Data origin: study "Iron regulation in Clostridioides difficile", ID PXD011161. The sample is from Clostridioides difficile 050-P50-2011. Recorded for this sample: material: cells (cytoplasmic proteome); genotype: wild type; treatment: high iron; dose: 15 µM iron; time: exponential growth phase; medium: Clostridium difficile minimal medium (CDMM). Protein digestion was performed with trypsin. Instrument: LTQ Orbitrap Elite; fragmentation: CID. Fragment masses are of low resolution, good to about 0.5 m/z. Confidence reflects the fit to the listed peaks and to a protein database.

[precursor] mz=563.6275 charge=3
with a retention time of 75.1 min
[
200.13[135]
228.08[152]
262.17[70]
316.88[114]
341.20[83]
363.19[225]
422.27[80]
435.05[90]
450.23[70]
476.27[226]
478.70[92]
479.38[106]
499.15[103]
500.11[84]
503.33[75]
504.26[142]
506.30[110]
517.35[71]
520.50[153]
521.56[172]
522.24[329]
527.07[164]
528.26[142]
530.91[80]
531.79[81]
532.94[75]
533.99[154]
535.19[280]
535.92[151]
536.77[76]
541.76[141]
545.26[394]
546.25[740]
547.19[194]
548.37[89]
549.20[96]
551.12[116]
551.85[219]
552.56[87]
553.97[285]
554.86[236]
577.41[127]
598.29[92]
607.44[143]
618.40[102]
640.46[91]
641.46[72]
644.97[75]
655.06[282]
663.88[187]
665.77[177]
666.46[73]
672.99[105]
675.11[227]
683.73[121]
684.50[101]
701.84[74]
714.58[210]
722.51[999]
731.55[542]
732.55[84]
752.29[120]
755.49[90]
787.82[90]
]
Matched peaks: 262.17 y2 +SR, 363.19 y3 +T, 476.27 y4 +L, 577.41 y5 +T, 675.11 y12^2+, 731.55 y13^2+ +I, 787.82 y14^2+ +I, 228.08 b2 +NI, 341.20 b3 +I, 640.46 b6 +GEL, 755.49 b7 +D, 435.05 b8^2+ +L, 607.44 b11^2+ +DET, 663.88 b12^2+ +L, 714.58 b13^2+ +T, 722.51 y13-H2O^2+, 200.13 a2
Best candidate: NIIGELDLDETLTSR
Estimated confidence: 0.99
Modified residues: none
Molecular formula: C71H121N19O28
Theoretical neutral mass: 1687.8628 Da
Precursor mass error: -1.3 ppm
Matched intensity: 35%
Cleavages seen: 10 of 14
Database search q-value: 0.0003
Stretches of unproven order: G4-L6, D9-E10, S14-R15